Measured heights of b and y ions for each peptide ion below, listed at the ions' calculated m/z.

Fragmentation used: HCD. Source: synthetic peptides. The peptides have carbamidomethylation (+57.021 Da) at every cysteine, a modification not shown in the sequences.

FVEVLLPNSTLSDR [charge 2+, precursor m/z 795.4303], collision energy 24
-----
• (175.119 3) y1
• (247.144 11) b2
• (376.187 16) b3
• (445.222 2) y8²⁺
• (475.255 15) b4
• (501.764 2) y9²⁺
• (588.339 23) b5
• (607.841 1) y11²⁺
• (672.362 1) y12²⁺
• (678.342 1) y6
• (701.423 13) b6
• (792.385 1) y7
• (889.437 100) y8
• (1002.521 32) y9
• (1115.605 22) y10
• (1214.674 7) y11
• (1343.717 6) y12
-----

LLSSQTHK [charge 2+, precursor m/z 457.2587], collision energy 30
-----
• (147.113 17) y1
• (227.175 24) b2
• (284.172 6) y2
• (344.175 4) y6²⁺
• (400.717 7) y7²⁺
• (600.310 7) y5
• (687.342 100) y6
-----

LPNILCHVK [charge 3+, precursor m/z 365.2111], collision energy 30
-----
• (147.113 36) y1
• (211.144 8) b2
• (246.181 24) y2
• (272.139 3) y4²⁺
• (325.187 46) b3
• (328.681 9) y5²⁺
• (383.240 43) y3
• (385.223 10) y6²⁺
• (438.271 12) b4
• (442.245 11) y7²⁺
• (490.771 30) y8²⁺
• (543.271 74) y4
• (656.355 100) y5
• (769.439 44) y6
• (883.482 56) y7
-----